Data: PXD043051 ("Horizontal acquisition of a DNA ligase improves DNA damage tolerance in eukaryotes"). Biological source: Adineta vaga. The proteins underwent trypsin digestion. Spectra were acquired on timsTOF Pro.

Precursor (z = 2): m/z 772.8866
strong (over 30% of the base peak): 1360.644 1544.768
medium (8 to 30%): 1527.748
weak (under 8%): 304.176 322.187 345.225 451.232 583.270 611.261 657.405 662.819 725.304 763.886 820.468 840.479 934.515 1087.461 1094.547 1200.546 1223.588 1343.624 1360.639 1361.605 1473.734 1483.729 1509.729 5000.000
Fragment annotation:
ion	m/z
y(3)	345.225
y(6)	657.405
y(7)	820.468
y(8)	934.515
y(9)	1094.547
y(10)	1223.588
y(11)	1360.644
y(12)	1473.734
b(3)	322.187
b(4)	451.232
b(5)	611.261
b(6)	725.304
b(9)	1087.461
b(10)	1200.546
y(11)-17	1343.624
b(3)-18	304.176
a(5)	583.270
precursor-18^2+	763.886
precursor	1544.768
Best hit: ALHEC[Carbamidomethyl]NYQAIGLR
Estimated confidence: confident
PTMs: carbamidomethylation on C5
Bond coverage: 9 of 12
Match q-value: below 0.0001